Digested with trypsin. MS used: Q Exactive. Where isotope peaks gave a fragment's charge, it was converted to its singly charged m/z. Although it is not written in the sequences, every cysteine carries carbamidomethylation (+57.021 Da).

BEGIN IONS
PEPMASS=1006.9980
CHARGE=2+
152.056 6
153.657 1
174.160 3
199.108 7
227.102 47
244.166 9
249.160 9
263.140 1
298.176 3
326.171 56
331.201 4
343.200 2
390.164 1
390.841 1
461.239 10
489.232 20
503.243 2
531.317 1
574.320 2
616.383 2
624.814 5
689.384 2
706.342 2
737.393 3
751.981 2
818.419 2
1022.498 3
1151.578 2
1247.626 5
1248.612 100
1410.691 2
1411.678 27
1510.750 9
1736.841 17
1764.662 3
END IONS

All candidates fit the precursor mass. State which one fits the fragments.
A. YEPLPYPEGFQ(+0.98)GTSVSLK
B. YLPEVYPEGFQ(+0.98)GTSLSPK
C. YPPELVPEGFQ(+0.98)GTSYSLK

Choice B, YLPEVYPEGFQ(+0.98)GTSLSPK. b and y ions matched: 3 for A, 14 for B and 0 for C.

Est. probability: 98%
Marked peaks: int PE-28 199.108; int PE 227.102; y2 244.166; a2 249.160; int VY 263.140; int LSP 298.176; int PEV 326.171; y3 331.201; int YPE 390.164; int PEVY 489.232; b4 503.243; y5 531.317; y12^2 624.814; y7 689.384; y13^2 706.342; y8 818.419; y10 1022.498; y11 1151.578; y12 1248.612; y13 1411.678; y14 1510.750; y16 1736.841